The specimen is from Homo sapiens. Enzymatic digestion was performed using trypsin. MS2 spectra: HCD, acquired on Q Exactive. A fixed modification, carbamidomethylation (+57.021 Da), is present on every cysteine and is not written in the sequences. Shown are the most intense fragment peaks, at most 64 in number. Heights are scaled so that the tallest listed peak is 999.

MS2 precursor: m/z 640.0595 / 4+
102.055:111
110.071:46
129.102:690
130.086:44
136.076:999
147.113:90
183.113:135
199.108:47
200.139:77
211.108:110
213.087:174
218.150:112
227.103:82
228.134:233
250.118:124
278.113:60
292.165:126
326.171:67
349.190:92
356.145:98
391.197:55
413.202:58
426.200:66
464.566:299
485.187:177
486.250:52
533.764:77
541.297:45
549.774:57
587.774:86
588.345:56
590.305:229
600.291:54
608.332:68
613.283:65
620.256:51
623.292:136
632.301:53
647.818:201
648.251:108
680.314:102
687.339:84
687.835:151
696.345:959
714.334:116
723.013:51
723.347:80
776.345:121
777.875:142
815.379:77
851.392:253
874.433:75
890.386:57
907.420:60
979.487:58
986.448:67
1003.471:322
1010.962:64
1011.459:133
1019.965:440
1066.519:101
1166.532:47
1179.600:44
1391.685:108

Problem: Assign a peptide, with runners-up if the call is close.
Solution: LNYKPEEEYPDLSKHNNHMAK
Match confidence: 99%

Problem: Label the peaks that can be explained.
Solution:
* 102.055 = immonium E
* 110.071 = immonium H
* 129.102 = y1-H2O
* 130.086 = y1-NH3
* 136.076 = immonium Y
* 147.113 = y1
* 199.108 = internal-PE-CO
* 200.139 = a2
* 211.108 = b2-NH3
* 213.087 = internal-PD
* 218.150 = y2
* 227.103 = internal-PE
* 228.134 = b2
* 250.118 = internal-NY-CO
* 278.113 = internal-NY
* 292.165 = internal-YK
* 326.171 = internal-PDL
* 349.190 = y3
* 356.145 = internal-PEE
* 391.197 = b3
* 413.202 = internal-PDLS
* 426.200 = y7++
* 464.566 = y12+++
* 485.187 = internal-PEEE
* 486.250 = y4
* 533.764 = y9++
* 541.297 = internal-PDLSK
* 590.305 = y10++
* 600.291 = y5
* 623.292 = b10-H2O++
* 632.301 = b10++
* 647.818 = y11++
* 648.251 = internal-PEEEY
* 680.314 = y17+++
* 687.339 = y12-H2O++
* 687.835 = y12-NH3++
* 696.345 = y12++
* 714.334 = y6
* 723.013 = y18+++
* 723.347 = y18+++ isotope
* 777.875 = y13++
* 815.379 = y20+++
* 851.392 = y7
* 874.433 = b7
* 979.487 = y8
* 986.448 = b8-NH3
* 1003.471 = b8
* 1010.962 = y17-H2O++
* 1011.459 = y17-NH3++
* 1019.965 = y17++
* 1066.519 = y9
* 1166.532 = b9
* 1179.600 = y10
* 1391.685 = y12